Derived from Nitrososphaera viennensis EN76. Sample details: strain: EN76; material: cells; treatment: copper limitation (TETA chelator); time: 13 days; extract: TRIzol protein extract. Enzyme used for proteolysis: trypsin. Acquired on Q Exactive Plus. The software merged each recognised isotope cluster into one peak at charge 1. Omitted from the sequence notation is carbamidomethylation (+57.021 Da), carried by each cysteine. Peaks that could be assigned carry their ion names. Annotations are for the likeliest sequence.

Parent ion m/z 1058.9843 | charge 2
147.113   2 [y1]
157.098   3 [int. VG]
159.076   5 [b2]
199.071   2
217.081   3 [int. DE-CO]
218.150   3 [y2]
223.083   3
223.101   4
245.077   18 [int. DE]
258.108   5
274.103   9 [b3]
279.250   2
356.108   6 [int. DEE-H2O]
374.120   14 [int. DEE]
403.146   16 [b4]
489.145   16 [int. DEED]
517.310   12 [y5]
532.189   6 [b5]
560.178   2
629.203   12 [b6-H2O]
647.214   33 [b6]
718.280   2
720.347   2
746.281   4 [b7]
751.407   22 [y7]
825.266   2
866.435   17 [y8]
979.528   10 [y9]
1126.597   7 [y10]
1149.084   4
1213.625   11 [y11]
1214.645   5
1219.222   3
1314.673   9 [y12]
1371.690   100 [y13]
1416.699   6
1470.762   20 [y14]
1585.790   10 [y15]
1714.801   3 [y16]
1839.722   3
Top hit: SADEEDVGTSFIDSFGNKAK - 0.99
Modified residues: none
Molecular formula: C90H137N23O36
Intensity explained: 89%
Bond coverage: 15 of 19
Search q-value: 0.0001
Protein match: Putative CPISPR-associated protein (NVIE_017360, A0A060HKK0)
Protein positions: 208-227
Species: Nitrososphaera viennensis
Neutral mass: 2115.954 Da